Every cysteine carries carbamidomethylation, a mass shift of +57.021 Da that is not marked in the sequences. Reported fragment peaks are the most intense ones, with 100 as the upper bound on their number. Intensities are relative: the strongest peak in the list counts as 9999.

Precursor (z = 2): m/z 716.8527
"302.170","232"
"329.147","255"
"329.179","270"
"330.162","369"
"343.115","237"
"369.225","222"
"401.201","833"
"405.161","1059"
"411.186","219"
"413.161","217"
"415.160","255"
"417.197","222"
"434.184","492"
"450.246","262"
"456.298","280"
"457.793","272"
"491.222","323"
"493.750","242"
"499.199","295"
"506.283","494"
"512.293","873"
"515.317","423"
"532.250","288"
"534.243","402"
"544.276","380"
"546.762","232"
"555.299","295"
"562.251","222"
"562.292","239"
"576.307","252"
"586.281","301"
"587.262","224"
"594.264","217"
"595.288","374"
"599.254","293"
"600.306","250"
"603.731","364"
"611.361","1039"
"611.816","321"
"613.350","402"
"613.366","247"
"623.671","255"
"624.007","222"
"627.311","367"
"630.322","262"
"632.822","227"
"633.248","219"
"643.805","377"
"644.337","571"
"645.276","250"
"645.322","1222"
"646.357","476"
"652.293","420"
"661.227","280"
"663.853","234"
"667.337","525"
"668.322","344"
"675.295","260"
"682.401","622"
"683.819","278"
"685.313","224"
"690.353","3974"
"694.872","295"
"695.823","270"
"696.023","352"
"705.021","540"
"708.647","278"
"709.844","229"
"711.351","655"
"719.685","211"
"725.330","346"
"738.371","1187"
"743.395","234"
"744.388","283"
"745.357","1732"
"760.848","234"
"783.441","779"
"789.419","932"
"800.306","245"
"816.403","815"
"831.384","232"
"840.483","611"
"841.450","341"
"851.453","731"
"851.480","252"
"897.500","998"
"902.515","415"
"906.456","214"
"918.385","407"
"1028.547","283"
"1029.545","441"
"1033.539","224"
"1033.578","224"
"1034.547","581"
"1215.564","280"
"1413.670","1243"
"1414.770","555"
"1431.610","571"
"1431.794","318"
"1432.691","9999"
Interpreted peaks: b3 (405.161), y5 (515.317), y11-NH3++ (586.281), y12++ (668.322), y8 (840.483), y9 (897.500), b8 (918.385), y10 (1028.547), b11 (1215.564), p (1432.691)
Likeliest peptide: PFCMGPLDSPLAK
How sure: tentative, 55%
Neutral mass: 1431.691 Da

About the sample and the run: Sampled organism(s): Akkermansia muciniphila ATCC BAA-835. Proteins were cut into peptides with trypsin. Measurements were performed with timsTOF Pro as the instrument.